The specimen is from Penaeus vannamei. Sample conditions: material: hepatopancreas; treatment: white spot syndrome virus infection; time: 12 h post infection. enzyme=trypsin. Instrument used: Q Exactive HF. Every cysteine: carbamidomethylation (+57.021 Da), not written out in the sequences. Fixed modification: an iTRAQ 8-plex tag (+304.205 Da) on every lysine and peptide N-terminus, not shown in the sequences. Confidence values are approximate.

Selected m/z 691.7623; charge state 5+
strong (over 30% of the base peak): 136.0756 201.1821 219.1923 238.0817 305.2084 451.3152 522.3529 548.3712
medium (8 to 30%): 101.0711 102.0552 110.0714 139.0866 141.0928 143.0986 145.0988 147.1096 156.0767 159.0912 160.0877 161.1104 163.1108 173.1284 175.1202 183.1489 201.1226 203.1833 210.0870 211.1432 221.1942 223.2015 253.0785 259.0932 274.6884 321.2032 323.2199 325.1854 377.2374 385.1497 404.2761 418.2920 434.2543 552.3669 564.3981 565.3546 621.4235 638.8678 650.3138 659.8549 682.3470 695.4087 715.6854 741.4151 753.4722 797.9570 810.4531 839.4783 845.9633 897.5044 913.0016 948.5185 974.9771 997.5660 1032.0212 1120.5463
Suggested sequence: QAEAELAEAHDHINDITAQNGSLTVAK [0.60] / other [0.40]
Precursor neutral mass: 3453.775 Da
Peak identities:
451.32: y1
522.35: y2
621.42: y3
974.98: b15++
650.31: b15+++
101.07: immonium Q
102.06: immonium E
110.07: immonium H